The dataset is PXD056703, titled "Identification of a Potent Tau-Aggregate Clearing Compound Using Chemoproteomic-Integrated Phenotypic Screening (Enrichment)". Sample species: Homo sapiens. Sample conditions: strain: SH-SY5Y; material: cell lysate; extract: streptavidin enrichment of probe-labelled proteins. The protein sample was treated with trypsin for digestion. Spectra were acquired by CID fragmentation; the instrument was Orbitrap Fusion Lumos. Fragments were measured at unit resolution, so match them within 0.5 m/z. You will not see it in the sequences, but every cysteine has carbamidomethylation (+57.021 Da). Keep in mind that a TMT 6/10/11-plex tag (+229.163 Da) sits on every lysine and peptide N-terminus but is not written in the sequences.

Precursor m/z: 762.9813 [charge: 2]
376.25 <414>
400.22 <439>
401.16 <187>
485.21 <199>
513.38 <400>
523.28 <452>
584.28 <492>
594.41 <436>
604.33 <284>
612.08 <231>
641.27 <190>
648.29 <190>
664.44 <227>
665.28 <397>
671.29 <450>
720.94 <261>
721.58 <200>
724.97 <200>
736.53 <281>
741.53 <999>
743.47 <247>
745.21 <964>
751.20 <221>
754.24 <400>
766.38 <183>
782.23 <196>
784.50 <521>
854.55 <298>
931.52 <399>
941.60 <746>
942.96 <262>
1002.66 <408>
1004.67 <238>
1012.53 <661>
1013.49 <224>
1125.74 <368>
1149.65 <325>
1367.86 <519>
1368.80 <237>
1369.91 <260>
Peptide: GLLASLFAFK, probability 0.99
Theoretical neutral mass: 1523.9481 Da
Precursor error: -0.1 ppm
Bonds covered: 8 of 9
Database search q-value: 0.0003
Precursor neutral mass: 1523.948 Da
Order not shown by the fragments: G1-L2
What each peak is: 376.25 y1, 523.28 y2, 594.41 y3, 741.53 y4, 854.55 y5, 941.60 y6, 1012.53 y7, 1125.74 y8, 400.22 b2, 513.38 b3, 584.28 b4, 671.29 b5, 784.50 b6, 931.52 b7, 1002.66 b8, 1149.65 b9, 485.21 a3, 754.24 precursor-18^2, 1013.49 y7 iso1